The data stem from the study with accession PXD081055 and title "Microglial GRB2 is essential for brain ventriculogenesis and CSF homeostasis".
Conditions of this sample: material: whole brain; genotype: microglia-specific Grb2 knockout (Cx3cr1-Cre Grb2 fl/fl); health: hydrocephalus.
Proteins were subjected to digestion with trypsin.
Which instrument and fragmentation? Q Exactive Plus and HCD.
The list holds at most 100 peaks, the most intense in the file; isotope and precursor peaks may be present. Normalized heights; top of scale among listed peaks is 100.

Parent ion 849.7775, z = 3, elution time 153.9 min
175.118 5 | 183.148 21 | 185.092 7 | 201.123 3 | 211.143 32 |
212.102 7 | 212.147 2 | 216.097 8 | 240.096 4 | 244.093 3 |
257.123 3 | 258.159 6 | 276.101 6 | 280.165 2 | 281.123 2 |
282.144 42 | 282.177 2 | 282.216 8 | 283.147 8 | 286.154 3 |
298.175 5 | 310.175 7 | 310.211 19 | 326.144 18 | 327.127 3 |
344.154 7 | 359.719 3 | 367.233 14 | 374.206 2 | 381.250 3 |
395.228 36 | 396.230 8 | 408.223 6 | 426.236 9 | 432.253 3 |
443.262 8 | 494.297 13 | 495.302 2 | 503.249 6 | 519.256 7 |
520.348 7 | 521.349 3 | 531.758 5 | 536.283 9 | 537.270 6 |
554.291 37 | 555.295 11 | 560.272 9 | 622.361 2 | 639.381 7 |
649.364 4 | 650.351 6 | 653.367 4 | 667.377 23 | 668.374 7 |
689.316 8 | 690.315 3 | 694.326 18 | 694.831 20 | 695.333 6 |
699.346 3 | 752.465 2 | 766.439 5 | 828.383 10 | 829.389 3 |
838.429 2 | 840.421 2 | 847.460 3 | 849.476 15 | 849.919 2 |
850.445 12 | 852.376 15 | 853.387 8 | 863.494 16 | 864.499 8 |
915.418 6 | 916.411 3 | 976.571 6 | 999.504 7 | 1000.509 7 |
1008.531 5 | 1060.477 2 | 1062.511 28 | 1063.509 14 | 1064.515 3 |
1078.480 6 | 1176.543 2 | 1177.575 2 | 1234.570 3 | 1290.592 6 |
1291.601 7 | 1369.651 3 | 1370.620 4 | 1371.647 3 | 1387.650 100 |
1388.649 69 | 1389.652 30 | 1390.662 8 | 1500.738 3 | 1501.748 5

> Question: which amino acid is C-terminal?
The residue is lysine (K).

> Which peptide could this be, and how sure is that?
[Acetyl]-AAPLVPLSQQIPGGNPLYESYYK
Confidence: secure, 99%

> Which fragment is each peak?
185.092,b_2
212.102,internal-PGG
280.165,internal-PLS-H2O
282.144,b_3
283.147,b_3 13C
298.175,internal-PLS
310.175,y_2
310.211,internal-PLV
326.144,internal-PGGN
344.154,internal-SQQ
367.233,a_4
374.206,internal-PLY
381.250,internal-APLV
395.228,b_4
396.230,b_4 13C
426.236,internal-PLSQ
494.297,b_5
495.302,b_5 13C
503.249,internal-PLYE
520.348,internal-PLVPL
521.349,internal-PLVPL 13C
531.758,y_8²⁺
536.283,internal-PGGNPL
554.291,internal-PLSQQ
555.295,internal-PLSQQ 13C
560.272,y_4
667.377,internal-PLSQQI
668.374,internal-PLSQQI 13C
689.316,y_5
690.315,y_5 13C
694.326,y_12²⁺
694.831,y_12²⁺ 13C
695.333,y_12²⁺ 13C2
852.376,y_6
853.387,y_6 13C
1062.511,y_8
1063.509,y_8 13C
1064.515,y_8 13C2
1176.543,y_9
1290.592,y_11
1291.601,y_11 13C
1369.651,y_12-H2O
1370.620,y_12-NH3
1387.650,y_12
1388.649,y_12 13C
1389.652,y_12 13C2
1390.662,y_12 13C3
1500.738,y_13

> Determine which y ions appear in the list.
y2, y4, y5, y6, y8, y9, y11, y12 and y13.

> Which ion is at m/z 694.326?
m/z 694.326 is y_12²⁺: the last 12 residues (PGGNPLYESYYK), charge 2+.

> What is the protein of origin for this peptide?
Epidermal growth factor receptor substrate 15-like 1 (Eps15l1, Q60902), residues 2 to 24.

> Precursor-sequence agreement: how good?
With a calculated m/z of 849.7758, the error comes to +2.0 ppm.